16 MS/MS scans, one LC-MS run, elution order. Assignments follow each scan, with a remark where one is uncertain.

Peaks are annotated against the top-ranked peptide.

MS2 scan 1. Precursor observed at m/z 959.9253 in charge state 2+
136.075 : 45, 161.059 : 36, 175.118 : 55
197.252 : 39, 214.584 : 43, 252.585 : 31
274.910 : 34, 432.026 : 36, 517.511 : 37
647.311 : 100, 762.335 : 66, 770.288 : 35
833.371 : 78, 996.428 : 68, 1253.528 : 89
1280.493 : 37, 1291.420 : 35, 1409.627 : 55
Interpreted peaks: y1 (175.118) | y6 (647.311) | y7 (762.335) | y8 (833.371) | y9 (996.428) | y11 (1253.528) | y13 (1409.627) | Imm-Y (136.075)
Candidate: YTSGTGVEQYAN[Deamidated]GTGQER
Certainty: fairly high
Also possible: nothing close
Chemical formula: C79H119N23O33
From protein: Sphingolipid long chain base-responsive protein LSP1 (ASPBRDRAFT_25232, A0A1L9V0Y8)
Position in protein: 679-696
Species: Aspergillus brasiliensis

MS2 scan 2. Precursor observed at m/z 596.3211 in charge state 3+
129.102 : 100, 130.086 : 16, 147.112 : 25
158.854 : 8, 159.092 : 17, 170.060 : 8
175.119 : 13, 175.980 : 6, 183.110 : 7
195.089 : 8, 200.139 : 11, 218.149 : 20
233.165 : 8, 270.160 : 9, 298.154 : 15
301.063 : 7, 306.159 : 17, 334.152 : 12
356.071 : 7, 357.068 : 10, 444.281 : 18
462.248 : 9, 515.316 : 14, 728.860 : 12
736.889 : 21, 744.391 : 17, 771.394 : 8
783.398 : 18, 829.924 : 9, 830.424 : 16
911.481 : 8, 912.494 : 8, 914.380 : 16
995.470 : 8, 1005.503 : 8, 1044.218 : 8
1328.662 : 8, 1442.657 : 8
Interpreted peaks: nothing assigned
Candidate: no peptide assigned

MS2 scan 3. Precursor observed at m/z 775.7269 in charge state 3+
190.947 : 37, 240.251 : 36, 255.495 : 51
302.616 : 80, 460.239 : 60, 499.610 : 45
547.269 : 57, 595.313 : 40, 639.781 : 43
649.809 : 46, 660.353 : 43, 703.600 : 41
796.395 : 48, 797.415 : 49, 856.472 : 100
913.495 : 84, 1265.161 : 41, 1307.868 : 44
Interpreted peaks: y4 (460.239) | y5 (547.269) | y6 (660.353) | y8 (856.472) | y9 (913.495)
Candidate: ALHVNGGFEEGADLGPVISPESK with an M+2 precursor
Certainty: fairly high
Also possible: nothing close
Chemical formula: C102H159N27O35
From protein: methylmalonate-semialdehyde dehydrogenase (CoA acylating) (ASPBRDRAFT_39874, A0A1L9USJ9)
Position in protein: 406-428
Species: Aspergillus brasiliensis

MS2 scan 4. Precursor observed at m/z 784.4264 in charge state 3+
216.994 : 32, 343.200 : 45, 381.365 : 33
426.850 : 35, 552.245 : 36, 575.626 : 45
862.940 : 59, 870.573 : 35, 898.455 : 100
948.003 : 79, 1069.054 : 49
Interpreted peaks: y16²⁺ (862.940) | y17²⁺ (898.455) | y18²⁺ (948.003) | b4 (343.200)
Candidate: LTAGIVAHC[Carbamidomethyl]GLGLLDETAAGVRR with an M+1 precursor
Certainty: low
Also possible: nothing close

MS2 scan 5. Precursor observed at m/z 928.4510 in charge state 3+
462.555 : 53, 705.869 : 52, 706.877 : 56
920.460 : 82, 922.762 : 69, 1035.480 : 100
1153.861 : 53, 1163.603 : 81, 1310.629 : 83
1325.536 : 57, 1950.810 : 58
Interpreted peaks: y9 (920.460) | y10 (1035.480) | y11 (1163.603) | y12 (1310.629)
Candidate: LSHTFNESQIEWFKDGSALNTMAR with an M+1 precursor
Certainty: low
Also possible: nothing close

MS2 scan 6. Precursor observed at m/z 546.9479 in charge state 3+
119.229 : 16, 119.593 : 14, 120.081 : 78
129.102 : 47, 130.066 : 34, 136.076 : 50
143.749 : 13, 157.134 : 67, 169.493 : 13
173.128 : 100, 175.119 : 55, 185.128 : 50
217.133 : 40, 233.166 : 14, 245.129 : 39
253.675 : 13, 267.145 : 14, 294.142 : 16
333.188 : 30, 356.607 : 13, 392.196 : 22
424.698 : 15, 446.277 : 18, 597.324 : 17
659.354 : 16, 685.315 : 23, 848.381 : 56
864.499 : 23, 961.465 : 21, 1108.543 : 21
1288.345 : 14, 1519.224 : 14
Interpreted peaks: y1 (175.119) | y5 (685.315) | y6 (848.381) | y6²⁺ (424.698) | y7 (961.465) | y8 (1108.543) | b2 (185.128) | b6-H2O (659.354) | a2 (157.134) | int. PF-CO (217.133) | int. PF (245.129) | int. PFF (392.196) | Imm-F (120.081) | Imm-Y (136.076)
Candidate: ALTPFFLYMQHNR with an M+1 precursor
Certainty: high
Also possible: nothing close
Chemical formula: C77H112N20O18S
From protein: HMG box domain-containing protein (ASPBRDRAFT_193750, A0A1L9UTP6)
Position in protein: 139-151
Species: Aspergillus brasiliensis

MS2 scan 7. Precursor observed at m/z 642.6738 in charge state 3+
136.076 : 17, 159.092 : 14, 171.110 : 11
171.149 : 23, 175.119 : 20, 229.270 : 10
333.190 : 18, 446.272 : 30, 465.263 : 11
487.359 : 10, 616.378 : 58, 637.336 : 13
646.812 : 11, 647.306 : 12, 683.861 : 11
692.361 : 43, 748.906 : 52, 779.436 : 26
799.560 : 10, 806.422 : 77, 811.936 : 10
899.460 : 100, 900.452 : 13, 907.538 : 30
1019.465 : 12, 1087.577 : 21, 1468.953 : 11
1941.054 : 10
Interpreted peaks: y1 (175.119) | y3 (333.190) | y4 (446.272) | y6 (616.378) | y7 (779.436) | y8 (907.538) | y12²⁺ (692.361) | y13²⁺ (748.906) | y14²⁺ (806.422) | y15²⁺ (899.460) | y12-NH3²⁺ (683.861) | b10-H2O²⁺ (646.812) | b10-NH3²⁺ (647.306) | Imm-Y (136.076) | Imm-W (159.092)
Candidate: KWDIPELDKYGIISAR + a sodium ion in place of a proton (+21.982 Da) (site open)
Certainty: fairly high
Also possible: nothing close
From protein: Phosphatidylserine decarboxylase (ASPBRDRAFT_49221, A0A1L9U396)
Position in protein: 31-46
Species: Aspergillus brasiliensis

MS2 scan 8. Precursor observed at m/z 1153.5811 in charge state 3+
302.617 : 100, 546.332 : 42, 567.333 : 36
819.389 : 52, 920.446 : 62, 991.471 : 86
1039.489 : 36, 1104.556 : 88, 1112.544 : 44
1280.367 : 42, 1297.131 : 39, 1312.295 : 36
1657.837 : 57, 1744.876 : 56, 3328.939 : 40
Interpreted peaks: y8 (819.389) | y10 (991.471) | y11 (1104.556) | y16 (1657.837) | y17 (1744.876) | b11 (1112.544)
Candidate: LGTYNGHQGAIWTVDVSPNTQILATGSADNTVR with an M+2 precursor
Certainty: low
Also possible: nothing close

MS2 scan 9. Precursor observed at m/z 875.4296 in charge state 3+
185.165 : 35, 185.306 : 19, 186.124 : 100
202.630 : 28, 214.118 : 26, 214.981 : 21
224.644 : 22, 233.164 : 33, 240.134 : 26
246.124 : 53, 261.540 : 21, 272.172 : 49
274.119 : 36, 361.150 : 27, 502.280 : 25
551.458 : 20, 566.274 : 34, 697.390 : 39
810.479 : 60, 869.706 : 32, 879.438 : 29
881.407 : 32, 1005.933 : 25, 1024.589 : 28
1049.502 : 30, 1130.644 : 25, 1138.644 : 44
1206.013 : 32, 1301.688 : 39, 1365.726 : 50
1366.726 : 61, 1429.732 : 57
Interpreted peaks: y4 (566.274) | y6 (881.407) | y12 (1429.732) | b2 (274.119) | b3 (361.150) | y4-CH4SO (502.280) | y12-CH4SO (1365.726) | a2 (246.124) | y12-CH4SO+i (1366.726)
Candidate: SWSFASQAAEKPAPLGIWEPFM[Oxidation]R with an M+2 precursor
Certainty: very low
Also possible: SWSFASQ[Deamidated]AAEKPAPLGIWEPFM[Oxidation]R with an M+1 precursor (very low)

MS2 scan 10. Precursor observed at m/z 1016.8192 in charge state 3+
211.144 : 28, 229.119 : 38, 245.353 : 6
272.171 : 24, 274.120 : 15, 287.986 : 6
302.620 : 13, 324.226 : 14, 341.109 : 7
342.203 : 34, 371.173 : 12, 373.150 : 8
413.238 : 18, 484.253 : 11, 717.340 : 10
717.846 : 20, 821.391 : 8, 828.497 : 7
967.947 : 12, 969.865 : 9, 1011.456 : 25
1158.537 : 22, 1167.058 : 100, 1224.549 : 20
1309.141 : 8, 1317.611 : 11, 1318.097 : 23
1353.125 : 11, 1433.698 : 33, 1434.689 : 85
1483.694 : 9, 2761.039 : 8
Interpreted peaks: y2 (272.171) | y12 (1434.689) | y12²⁺ (717.846) | y16²⁺ (967.947) | y17²⁺ (1011.456) | y20²⁺ (1167.058) | y21²⁺ (1224.549) | y22²⁺ (1317.611) | y23²⁺ (1353.125) | b2 (229.119) | b3 (342.203) | b4 (413.238) | y20-NH3²⁺ (1158.537) | int. SPW (371.173) | int. AWD (373.150) | int. ISPW (484.253)
Candidate: DILAWDPTISPWGC[Carbamidomethyl]FSEEDRAEAKPR with an M+2 precursor
Certainty: fairly high
Also possible: nothing close
Chemical formula: C135H200N36O43S
From protein: Uncharacterized protein (ASPBRDRAFT_52813, A0A1L9UTF4)
Position in protein: 238-263
Species: Aspergillus brasiliensis

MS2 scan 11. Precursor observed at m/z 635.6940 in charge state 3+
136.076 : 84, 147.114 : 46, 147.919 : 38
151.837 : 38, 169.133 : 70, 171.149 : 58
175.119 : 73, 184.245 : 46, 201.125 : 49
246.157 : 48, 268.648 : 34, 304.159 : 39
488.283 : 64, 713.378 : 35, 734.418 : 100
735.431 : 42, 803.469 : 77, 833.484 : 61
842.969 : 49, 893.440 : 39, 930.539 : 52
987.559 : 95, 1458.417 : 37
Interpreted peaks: y1 (175.119) | y4 (488.283) | y6 (734.418) | y7 (833.484) | y8 (930.539) | y9 (987.559) | a2 (171.149) | int. SL (201.125) | Imm-Y (136.076)
Candidate: VVGVAYQSLGPVFVEALR with an M+1 precursor
Certainty: fairly high
Also possible: nothing close
Chemical formula: C89H142N22O24
From protein: Glycosyl transferase family 3 domain-containing protein (ASPBRDRAFT_193474, A0A1L9UT23)
Position in protein: 230-247
Species: Aspergillus brasiliensis

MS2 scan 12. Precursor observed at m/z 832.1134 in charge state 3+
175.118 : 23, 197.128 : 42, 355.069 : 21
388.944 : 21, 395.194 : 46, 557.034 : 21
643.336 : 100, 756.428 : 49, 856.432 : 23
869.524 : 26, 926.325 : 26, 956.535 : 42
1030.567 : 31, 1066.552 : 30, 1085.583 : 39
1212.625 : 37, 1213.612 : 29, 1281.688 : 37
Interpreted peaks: y1 (175.118) | y5 (643.336) | y6 (756.428) | y7 (869.524) | y8 (956.535) | y9 (1085.583) | y11 (1281.688) | y15²⁺ (856.432) | b12 (1212.625) | int. PV (197.128)
Candidate: IAGLEVQAPDAFPVESLIPEELR with an M+1 precursor
Certainty: fairly high
Also possible: nothing close
Chemical formula: C113H181N27O36
From protein: Homoserine dehydrogenase (ASPBRDRAFT_38465, A0A1L9UWJ4)
Position in protein: 236-258
Species: Aspergillus brasiliensis

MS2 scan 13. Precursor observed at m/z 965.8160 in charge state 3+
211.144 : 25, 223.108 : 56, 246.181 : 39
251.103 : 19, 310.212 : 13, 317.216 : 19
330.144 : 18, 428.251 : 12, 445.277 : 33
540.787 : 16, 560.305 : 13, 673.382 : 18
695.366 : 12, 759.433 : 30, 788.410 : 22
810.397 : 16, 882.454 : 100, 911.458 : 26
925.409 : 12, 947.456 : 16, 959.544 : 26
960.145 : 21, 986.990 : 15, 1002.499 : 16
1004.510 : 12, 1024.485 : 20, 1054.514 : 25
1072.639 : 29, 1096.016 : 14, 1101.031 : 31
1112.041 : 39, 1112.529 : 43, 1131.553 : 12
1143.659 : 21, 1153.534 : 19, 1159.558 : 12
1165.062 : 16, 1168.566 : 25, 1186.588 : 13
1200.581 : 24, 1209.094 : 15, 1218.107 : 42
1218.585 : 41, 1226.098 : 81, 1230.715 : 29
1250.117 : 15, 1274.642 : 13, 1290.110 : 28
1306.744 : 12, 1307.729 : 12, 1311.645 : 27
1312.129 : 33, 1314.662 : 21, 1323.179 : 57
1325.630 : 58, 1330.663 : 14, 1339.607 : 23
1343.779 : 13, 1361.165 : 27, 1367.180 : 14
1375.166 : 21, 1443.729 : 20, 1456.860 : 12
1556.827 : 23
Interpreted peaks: y2 (246.181) | y3 (317.216) | y4 (445.277) | y6 (673.382) | y7 (788.410) | y9 (1002.499) | y10 (1153.534) | y11 (1339.607) | y20²⁺ (1218.107) | y21²⁺ (1274.642) | y22²⁺ (1323.179) | y22³⁺ (882.454) | y23³⁺ (911.458) | b2 (251.103) | b5 (560.305) | b11 (1330.663) | b12 (1443.729) | b13 (1556.827) | b15²⁺ (947.456) | b17²⁺ (1054.514) | b18²⁺ (1112.041) | b19²⁺ (1168.566) | b20²⁺ (1226.098) | b21²⁺ (1290.110) | b22²⁺ (1325.630) | b23²⁺ (1375.166) | y4-NH3 (428.251) | y18-NH3²⁺ (1096.016) | y20-H2O²⁺ (1209.094) | y22-NH3²⁺ (1314.662) | b3-H2O (330.144) | b19-H2O²⁺ (1159.558) | a2 (223.108) | prec-NH3³⁺ (960.145) | int. PI (211.144) | int. PIV (310.212)
Candidate: YSPIVQELRDELLWEVDDLDQAVK plus a sodium ion in place of a proton (+21.982 Da), site not determined
Certainty: fairly high
Also possible: nothing close
From protein: Phosphatidylserine decarboxylase (ASPBRDRAFT_49221, A0A1L9U396)
Position in protein: 4-27
Species: Aspergillus brasiliensis

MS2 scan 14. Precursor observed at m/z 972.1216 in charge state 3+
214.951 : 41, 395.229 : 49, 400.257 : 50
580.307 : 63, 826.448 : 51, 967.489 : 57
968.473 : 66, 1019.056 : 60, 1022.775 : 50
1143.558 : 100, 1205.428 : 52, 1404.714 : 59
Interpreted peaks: y3 (395.229) | y5 (580.307) | y7 (826.448) | y10 (1143.558) | y17²⁺ (967.489)
Candidate: TSTSTSDGSGVPGIFDNFTDTFVNAFTK with an M+1 precursor
Certainty: low
Also possible: nothing close

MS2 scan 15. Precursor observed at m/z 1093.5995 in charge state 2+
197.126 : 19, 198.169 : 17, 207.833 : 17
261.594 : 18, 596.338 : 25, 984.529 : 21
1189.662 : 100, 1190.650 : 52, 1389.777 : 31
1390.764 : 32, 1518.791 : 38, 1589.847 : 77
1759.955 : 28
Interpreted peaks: y11 (1189.662) | y13 (1389.777) | y14 (1518.791) | y15 (1589.847) | y17 (1759.955) | b7 (596.338) | int. PV (197.126)
Candidate: ASPVAGIAESLPLLFTAVSEGR with an M+1 precursor
Certainty: low
Also possible: nothing close

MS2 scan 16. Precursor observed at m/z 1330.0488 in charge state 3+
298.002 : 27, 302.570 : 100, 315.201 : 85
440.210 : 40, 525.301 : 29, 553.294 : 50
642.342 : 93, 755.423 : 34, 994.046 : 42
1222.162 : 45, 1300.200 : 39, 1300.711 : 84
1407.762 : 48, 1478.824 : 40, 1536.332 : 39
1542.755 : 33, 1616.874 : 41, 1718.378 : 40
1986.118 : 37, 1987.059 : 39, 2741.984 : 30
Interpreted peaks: y3 (315.201) | y6 (642.342) | y7 (755.423) | y14 (1616.874) | y18 (1987.059) | y18²⁺ (994.046) | y25²⁺ (1300.711) | y27²⁺ (1407.762) | y29²⁺ (1478.824) | y30²⁺ (1536.332) | b4 (440.210) | b5 (553.294) | b15 (1542.755) | a5 (525.301)
Candidate: IPDNLSFQDAATLGVGISTVGQ[Deamidated]ALYQSLKLELPTEPAK with an M+2 precursor
Certainty: medium
Also possible: IPDNLSFQDAATLGVGISTVGQALYQSLKLELPTEPAK with an M+3 precursor (very low)
From protein: Enoyl reductase (ER) domain-containing protein (ASPBRDRAFT_45465, A0A1L9UES5)
Position in protein: 113-150
Species: Aspergillus brasiliensis

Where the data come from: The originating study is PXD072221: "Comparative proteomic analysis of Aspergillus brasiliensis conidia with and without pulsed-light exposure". The sample analysed here came from Aspergillus brasiliensis CBS 101740. Recorded for this sample: strain: CBS 101740; material: conidia; treatment: pulsed light; dose: 1.24 J/cm2. Proteins were proteolysed with trypsin. Instrument = Q Exactive HF.